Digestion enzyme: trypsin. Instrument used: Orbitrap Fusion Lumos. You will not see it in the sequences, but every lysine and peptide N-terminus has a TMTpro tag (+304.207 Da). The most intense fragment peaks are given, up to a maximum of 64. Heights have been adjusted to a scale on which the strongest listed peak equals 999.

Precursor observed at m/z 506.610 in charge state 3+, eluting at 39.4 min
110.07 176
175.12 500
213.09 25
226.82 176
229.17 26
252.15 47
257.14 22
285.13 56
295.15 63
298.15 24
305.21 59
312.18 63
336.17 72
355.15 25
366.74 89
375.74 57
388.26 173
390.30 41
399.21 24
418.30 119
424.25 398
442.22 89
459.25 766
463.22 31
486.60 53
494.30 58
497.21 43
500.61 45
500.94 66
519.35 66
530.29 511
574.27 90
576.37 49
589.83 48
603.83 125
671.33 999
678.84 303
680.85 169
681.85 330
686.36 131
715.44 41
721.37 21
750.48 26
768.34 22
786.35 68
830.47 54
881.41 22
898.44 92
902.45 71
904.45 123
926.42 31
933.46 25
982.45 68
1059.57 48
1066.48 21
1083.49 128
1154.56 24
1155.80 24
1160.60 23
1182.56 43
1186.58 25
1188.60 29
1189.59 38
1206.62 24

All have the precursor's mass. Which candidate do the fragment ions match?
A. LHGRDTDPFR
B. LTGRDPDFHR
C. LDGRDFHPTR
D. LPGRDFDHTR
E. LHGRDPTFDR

B fits best. Tally of matched b and y ions: 2 for A, 15 for B, 2 for C, 2 for D and 2 for E.

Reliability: very high
Peak labels:
mz,ion
175.12,y1
312.18,y2
459.25,y3
574.27,y4
671.33,y5
336.17,y5^2
786.35,y6
418.30,b1
519.35,b2
576.37,b3
366.74,b4^2
424.25,b5^2
1059.57,b7
530.29,b7^2
603.83,b8^2
295.15,y2-NH3
442.22,y3-NH3
768.34,y6-H2O
463.22,y7-NH3^2
982.45,y8-NH3
1083.49,y9-NH3
715.44,b4-NH3
830.47,b5-NH3
390.30,a1
500.61,p-H2O^3
500.94,p-NH3^3
213.09,DP internal
257.14,FH-CO internal
285.13,FH internal
497.21,PDFH internal
110.07,imm(H)
305.21,intact tag